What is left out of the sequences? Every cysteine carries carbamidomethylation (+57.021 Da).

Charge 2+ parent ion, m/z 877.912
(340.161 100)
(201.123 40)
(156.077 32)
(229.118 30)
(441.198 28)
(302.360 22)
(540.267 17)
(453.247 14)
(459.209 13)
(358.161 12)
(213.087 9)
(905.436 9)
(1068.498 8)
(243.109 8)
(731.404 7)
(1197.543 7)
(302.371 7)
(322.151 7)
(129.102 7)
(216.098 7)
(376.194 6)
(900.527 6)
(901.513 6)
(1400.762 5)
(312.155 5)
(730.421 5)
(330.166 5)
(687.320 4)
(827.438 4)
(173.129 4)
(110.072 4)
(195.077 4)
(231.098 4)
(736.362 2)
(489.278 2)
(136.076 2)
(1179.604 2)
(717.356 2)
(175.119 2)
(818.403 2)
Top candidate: DIETVEYSTTYIPSH
Confidence: high, 99%
Mods: none; Molecular formula: C78H115N17O29; Intensity explained: 77%; Bonds covered: 12 of 14; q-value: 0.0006
Peak identities: 110.072 is imm H; 136.076 is imm Y; 156.077 is y1; 201.123 is a2; 213.087 is int ET-H2O; 229.118 is b2; 231.098 is int ET; 243.109 is y2; 322.151 is y3-H2O; 330.166 is a3; 340.161 is y3; 358.161 is b3; 441.198 is b4-H2O; 453.247 is y4; 459.209 is b4; 540.267 is b5-H2O; 687.320 is b6; 717.356 is y6; 818.403 is y7; 905.436 is y8; 1068.498 is y9; 1197.543 is y10

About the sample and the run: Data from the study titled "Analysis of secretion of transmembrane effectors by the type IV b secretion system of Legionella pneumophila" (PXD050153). Sample source (organism): Legionella pneumophila. The digesting enzyme was trypsin. The measurements used Q Exactive as the mass spectrometer and HCD for fragmentation.